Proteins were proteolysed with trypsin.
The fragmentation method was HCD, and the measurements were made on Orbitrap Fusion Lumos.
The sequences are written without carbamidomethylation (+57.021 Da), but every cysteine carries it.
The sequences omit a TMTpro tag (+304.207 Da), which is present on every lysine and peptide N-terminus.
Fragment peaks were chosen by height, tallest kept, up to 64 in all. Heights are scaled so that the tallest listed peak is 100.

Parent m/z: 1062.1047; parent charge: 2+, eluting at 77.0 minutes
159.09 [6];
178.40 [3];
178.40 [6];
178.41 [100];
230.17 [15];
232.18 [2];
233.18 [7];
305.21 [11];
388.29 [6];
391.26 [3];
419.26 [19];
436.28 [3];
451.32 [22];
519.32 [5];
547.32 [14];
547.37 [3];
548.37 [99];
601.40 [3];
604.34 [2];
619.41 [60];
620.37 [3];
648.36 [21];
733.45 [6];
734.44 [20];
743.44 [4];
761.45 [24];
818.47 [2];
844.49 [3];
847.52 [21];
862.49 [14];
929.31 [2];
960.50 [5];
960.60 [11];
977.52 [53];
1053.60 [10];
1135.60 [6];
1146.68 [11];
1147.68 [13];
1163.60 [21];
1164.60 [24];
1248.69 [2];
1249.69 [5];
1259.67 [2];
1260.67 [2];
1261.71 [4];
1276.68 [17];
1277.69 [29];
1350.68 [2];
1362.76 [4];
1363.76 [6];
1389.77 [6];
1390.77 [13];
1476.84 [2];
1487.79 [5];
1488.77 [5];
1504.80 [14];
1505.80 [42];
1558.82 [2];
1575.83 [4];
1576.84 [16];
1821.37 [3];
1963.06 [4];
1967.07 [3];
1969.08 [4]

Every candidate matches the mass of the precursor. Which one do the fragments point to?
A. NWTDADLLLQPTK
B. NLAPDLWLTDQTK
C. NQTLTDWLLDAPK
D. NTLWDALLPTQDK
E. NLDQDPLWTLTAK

NQTLTDWLLDAPK, labeled C. Looking at matched b and y ions, we get 2 for A, 2 for B, 20 for C, 2 for D and 3 for E.

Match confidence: very high
Explained peaks:
451.32  y1
548.37  y2
619.41  y3
734.44  y4
847.52  y5
960.60  y6
1146.68  y7
1261.71  y8
1362.76  y9
419.26  b1
547.32  b2
648.36  b3
761.45  b4
862.49  b5
977.52  b6
1163.60  b7
1276.68  b8
1389.77  b9
1504.80  b10
1575.83  b11
601.40  y3-H2O
743.44  b4-H2O
844.49  b5-H2O
960.50  b6-NH3
391.26  a1
519.32  a2
620.37  a3
733.45  a4
1135.60  a7
1248.69  a8
1053.60  prec-NH3++
159.09  immonium W
305.21  intact tag
1147.68  y7 isotope
1164.60  b7 isotope
1363.76  y9 isotope